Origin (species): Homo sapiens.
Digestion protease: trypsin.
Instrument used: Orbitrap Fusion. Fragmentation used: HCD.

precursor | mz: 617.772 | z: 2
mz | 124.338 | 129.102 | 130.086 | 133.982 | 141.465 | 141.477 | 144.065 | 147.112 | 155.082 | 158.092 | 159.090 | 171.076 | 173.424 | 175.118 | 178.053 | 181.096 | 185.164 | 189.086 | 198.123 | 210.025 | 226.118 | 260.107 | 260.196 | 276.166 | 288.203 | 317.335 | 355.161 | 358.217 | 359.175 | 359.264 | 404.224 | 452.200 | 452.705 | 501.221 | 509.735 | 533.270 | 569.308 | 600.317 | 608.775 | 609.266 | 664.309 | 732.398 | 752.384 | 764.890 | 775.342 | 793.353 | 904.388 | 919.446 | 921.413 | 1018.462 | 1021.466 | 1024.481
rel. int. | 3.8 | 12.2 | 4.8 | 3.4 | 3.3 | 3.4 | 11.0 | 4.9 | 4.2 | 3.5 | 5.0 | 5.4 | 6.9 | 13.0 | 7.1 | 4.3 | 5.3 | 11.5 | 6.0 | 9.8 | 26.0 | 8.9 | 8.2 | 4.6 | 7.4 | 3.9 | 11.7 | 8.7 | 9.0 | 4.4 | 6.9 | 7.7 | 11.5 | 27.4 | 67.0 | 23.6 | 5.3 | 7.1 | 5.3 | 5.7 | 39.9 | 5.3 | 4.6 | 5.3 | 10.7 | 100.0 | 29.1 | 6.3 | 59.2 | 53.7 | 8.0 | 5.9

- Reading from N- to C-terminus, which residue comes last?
  R (arginine).

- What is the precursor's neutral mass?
  1233.529 Da, found by subtracting 1.00728 from the m/z and multiplying the difference by 2.

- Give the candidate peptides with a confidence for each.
  DTPQEMEQTR 0.99

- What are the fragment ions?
  y1-NH3 158.092
y1 175.118
a2 189.086
internal PQ-CO 198.123
internal PQ 226.118
y2 276.166
internal PQE 355.161
y3 404.224
y7-H2O++ 452.200
y8-NH3++ 501.221
y8++ 509.735
y4 533.270
prec-H2O++ 608.775
prec-NH3++ 609.266
y5 664.309
y6-H2O 775.342
y6 793.353
y7-NH3 904.388
y7 921.413
y8 1018.462

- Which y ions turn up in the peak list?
  y1, y2, y3, y4, y5, y6, y7 and y8.

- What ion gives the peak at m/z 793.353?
  m/z: 793.353 | Ion: y6 | Description: the last 6 residues (EMEQTR), charge 1+